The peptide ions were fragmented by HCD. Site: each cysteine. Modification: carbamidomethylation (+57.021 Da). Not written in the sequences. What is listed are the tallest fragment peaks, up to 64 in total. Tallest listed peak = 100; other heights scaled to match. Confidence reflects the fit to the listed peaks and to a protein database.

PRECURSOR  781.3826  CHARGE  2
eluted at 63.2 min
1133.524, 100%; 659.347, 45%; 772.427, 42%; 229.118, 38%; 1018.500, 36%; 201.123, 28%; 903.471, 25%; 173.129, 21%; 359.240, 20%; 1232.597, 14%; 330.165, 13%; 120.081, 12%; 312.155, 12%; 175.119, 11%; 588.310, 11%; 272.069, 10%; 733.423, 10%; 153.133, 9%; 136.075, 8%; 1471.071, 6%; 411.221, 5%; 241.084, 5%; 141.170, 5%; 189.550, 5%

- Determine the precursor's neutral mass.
  1560.751 Da [(m/z − 1.00728) × 2].

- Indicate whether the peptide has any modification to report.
  Modifications to report: none.

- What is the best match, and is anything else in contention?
  LDTVDDMLANDIAR
Est. probability: 99%

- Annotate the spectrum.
  1133.524 y10 | 659.347 y6 | 772.427 y7 | 229.118 b2 | 1018.500 y9 | 201.123 a2 | 903.471 y8 | 359.240 y3 | 1232.597 y11 | 330.165 b3 | 312.155 b3-H2O | 175.119 y1 | 588.310 y5 | 411.221 b4-H2O